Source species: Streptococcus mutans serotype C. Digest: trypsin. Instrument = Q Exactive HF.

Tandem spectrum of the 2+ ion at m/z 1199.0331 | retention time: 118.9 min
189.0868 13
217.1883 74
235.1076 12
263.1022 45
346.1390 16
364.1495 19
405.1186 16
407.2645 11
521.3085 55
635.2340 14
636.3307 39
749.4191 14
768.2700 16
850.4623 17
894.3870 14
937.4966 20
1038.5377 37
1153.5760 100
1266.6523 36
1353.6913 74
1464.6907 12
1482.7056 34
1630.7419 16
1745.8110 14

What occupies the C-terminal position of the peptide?
Lysine, i.e. K.

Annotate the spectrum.
  189.0868 TS internal
  235.1076 a2
  263.1022 b2
  346.1390 b3-H2O
  364.1495 b3
  407.2645 y3
  521.3085 y4
  635.2340 b6-H2O
  636.3307 y5
  749.4191 y6
  768.2700 b7
  850.4623 y7
  937.4966 y8
  1038.5377 y9
  1153.5760 y10
  1266.6523 y11
  1353.6913 y12
  1482.7056 y13

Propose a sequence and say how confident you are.
1) FDTSSDDFESIDTSTLDNFIK - high

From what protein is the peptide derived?
Mid-cell-anchored protein Z (mapZ, A0AAX1JZV0), residues 65 to 85.

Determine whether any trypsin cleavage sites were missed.
There are none.

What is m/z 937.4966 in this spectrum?
m/z 937.4966 = y8; the last 8 residues (STLDNFIK), charge 1+.

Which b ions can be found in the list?
b2, b3 and b7.